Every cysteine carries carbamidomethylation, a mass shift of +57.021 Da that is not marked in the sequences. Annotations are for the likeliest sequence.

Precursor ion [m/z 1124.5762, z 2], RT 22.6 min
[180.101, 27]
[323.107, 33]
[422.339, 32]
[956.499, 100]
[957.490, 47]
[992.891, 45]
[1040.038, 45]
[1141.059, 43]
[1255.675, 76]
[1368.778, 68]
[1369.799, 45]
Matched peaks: y8 at 956.499 | y11 +SVI at 1255.675 | y12 +L at 1368.778 | y8 isotope at 957.490 | y12 isotope at 1369.799
Suggested sequence: DAVNYGM[+15.9949]ILSVISCIQHLAK - 0.60 or another sequence or form - 0.40

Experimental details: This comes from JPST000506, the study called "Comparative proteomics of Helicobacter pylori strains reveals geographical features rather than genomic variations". Sample conditions: organism: Helicobacter pylori. Proteins were digested with trypsin.